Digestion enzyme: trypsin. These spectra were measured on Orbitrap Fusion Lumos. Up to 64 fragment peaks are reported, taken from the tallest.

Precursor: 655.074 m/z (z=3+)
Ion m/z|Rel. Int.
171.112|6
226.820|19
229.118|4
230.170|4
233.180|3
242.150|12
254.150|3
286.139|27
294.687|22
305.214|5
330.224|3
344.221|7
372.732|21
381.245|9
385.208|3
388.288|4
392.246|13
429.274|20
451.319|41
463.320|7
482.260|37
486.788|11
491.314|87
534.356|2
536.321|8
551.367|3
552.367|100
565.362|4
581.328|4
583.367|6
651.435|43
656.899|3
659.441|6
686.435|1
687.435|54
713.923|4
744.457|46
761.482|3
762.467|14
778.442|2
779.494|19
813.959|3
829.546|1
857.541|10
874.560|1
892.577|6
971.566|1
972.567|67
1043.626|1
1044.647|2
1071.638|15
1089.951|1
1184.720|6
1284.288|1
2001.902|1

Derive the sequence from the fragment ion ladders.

The neutral mass calculated from the precursor m/z 655.074 and charge 3+ is 1962.200 Da.

y ladder, read from the C-terminal end, beginning with water plus a proton (19.018):
y1 451.319: +432.301 = K(+304.21)
y2 552.367: +101.048 = T
y3 651.435: +99.068 = V
y4 779.494: +128.059 = Q
y5 892.577: +113.083 = L/I
How far from the last y ion to MH+? 1070.63 = a stretch of undetermined residues

Reading the b ions from the N-terminus, with a proton (1.007) as the start:
b1 392.246: +391.239 = S with the terminal +304.21
b2 491.314: +99.068 = V
b4 687.435: +196.121 = a gap (could be P + V, in either order)
b5 744.457: +57.022 = G
b6 857.541: +113.084 = L/I
b7 972.567: +115.026 = D
b8 1071.638: +99.071 = V
b9 1184.720: +113.082 = L/I

Reading, N- to C-terminus: [TMTpro]-SV(196.121 Da)GLDVLQVTK[TMTpro] (unresolved stretches are given as masses). L = Leu or Ile.

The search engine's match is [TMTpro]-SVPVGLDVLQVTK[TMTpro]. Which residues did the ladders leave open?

The gap of 196.121 is PV, calculated 196.121.
The whole peptide comes to 1962.201 Da, against 1962.200 measured.

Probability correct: 99%
Interpreted peaks: 171.112 (internal GL), 229.118 (internal LD), 242.150 (internal LQ), 254.150 (internal PVG), 286.139 (internal GLD), 305.214 (intact tag), 381.245 (y4-H2O^2+), 385.208 (internal VGLD), 392.246 (b1), 451.319 (y1), 463.320 (a2), 482.260 (internal PVGLD), 491.314 (b2), 534.356 (y2-H2O), 552.367 (y2), 581.328 (internal PVGLDV), 651.435 (y3), 659.441 (a4), 687.435 (b4), 744.457 (b5), 761.482 (y4-H2O), 762.467 (y4-NH3), 779.494 (y4), 829.546 (a6), 857.541 (b6), 874.560 (y5-H2O), 892.577 (y5), 972.567 (b7), 1071.638 (b8), 1184.720 (b9)